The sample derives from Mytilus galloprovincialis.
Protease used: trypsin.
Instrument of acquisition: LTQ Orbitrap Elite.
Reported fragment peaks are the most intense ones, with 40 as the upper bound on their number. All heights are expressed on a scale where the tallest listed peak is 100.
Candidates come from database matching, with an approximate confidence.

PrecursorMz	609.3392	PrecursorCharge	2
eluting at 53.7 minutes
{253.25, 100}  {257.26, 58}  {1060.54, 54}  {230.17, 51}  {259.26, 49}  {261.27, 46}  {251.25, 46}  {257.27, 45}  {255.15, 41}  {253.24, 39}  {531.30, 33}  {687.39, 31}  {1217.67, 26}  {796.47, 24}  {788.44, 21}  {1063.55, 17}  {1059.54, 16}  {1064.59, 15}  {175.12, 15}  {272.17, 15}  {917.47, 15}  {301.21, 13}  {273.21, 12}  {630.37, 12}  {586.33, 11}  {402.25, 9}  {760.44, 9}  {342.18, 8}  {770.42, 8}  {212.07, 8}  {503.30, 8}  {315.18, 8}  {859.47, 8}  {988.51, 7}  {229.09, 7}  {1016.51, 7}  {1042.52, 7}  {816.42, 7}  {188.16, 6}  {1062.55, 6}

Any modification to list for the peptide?
Yes, it bears a TMT 6/10/11-plex tag on the N-terminus.

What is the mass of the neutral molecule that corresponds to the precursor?
Neutral mass = 2 × (m/z − 1.00728) = 1216.664 Da.

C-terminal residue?
Residue: arginine (R).

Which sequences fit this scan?
(+229.16)-ATEVGTASPR
Reliability: 0.99

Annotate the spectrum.
* 175.12 = y(1)
* 230.17 = intact tag
* 255.15 = y(2)-NH3
* 272.17 = y(2)
* 273.21 = a(1)
* 301.21 = b(1)
* 342.18 = y(3)-NH3
* 402.25 = b(2)
* 503.30 = a(3)
* 531.30 = b(3)
* 630.37 = b(4)
* 687.39 = b(5)
* 760.44 = a(6)
* 770.42 = b(6)-H2O
* 788.44 = b(6)
* 816.42 = y(8)
* 859.47 = b(7)
* 917.47 = y(9)
* 1217.67 = parent

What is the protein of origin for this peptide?
Protocadherin Fat 4 (MGAL_10B063064, A0A8B6DLH2), residues 492 to 501.